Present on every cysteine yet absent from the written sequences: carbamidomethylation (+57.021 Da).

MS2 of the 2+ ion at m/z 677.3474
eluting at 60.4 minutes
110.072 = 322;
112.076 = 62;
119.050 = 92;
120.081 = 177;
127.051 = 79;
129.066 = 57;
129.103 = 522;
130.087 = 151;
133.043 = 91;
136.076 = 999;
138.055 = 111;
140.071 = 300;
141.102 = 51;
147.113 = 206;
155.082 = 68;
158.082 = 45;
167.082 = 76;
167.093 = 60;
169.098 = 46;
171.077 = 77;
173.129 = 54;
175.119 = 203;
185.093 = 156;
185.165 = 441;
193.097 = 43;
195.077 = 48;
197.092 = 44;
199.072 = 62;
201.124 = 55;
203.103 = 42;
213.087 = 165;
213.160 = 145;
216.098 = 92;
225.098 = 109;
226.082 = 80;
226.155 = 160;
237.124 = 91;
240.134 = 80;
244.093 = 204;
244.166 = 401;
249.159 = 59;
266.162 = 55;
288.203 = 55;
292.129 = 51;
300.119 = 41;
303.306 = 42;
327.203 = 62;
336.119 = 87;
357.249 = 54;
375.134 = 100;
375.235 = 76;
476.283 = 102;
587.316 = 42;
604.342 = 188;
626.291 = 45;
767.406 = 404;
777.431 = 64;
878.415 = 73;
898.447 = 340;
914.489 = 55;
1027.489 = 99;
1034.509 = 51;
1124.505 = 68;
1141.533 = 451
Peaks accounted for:
Imm-Y	136.08
internal SL-CO	173.13
y1	175.12
a2	185.17
internal SL	201.12
b2	213.16
internal NE-CO	216.10
internal NE-H2O	226.08
internal NE	244.09
y2	288.20
internal YQ	292.13
b3	327.20
internal NEM	375.13
y3	375.24
y4	476.28
y5-NH3	587.32
y5	604.34
y6	767.41
b7	878.42
y7	898.45
y8	1027.49
y9-NH3	1124.51
y9	1141.53
Peptide: LVNEMYQTSLR - 99%
Elemental formula: C58H96N16O19S
Monoisotopic mass: 1352.6758 Da
Share of listed intensity explained: 49%
Source protein: Dynein axonemal heavy chain 5 (Dnah5, Q8VHE6)
Protein's organism: Mus musculus
Observed mass: 1352.680 Da

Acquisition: Source organism: Mus musculus. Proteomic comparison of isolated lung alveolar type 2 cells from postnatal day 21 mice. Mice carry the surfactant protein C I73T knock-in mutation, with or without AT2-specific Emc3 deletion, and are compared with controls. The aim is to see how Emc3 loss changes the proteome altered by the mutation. Sample details: strain: C57BL/6J; material: isolated lung alveolar type 2 cells; genotype: Sftpc I73T knock-in (I73T/CreERT). Enzymatic digestion was performed using trypsin. The mass spectrometer used was Q Exactive HF, with HCD as the fragmentation method.